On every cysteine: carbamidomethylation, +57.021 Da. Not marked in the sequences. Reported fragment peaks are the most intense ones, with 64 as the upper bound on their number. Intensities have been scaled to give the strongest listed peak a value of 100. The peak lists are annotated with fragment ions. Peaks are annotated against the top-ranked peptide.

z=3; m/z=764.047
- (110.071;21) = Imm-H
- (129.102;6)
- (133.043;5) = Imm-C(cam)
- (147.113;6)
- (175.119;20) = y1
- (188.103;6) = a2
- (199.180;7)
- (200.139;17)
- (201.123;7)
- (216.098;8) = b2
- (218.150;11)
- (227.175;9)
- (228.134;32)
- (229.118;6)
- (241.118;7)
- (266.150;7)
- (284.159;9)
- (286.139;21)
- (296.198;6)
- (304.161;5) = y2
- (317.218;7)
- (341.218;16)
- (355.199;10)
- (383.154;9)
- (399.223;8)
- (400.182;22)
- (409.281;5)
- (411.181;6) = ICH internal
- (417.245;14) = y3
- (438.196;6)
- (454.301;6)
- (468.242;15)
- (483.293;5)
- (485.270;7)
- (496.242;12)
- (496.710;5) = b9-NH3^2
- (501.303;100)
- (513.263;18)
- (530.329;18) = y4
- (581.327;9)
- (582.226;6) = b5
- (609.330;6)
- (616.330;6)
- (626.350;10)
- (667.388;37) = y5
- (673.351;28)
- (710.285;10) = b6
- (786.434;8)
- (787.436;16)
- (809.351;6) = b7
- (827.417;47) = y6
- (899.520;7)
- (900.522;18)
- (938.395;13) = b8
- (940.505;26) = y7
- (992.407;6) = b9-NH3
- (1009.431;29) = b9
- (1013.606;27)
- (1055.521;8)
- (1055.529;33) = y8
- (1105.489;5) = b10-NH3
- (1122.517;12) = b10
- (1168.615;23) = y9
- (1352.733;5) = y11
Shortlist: {"NTNDHQVEALLDICHLLER": "99%"}
Monoisotopic mass: 2289.1172 Da | Share of listed intensity explained: 40% | Bonds covered: 15 of 18 | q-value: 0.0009 | Order taken from the database: N1-T2, N3-H5

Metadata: Species in the dataset: Spodoptera frugiperda and Trichoplusia ni. The sample: strain: Sf21; material: cells; extract: tryptic peptides, high pH reversed-phase prefractionated; method: MaxQuant Andromeda peak list, HCD FTMS. For digestion, trypsin was used. Fragments with a clear isotope pattern were recalculated as singly charged ions.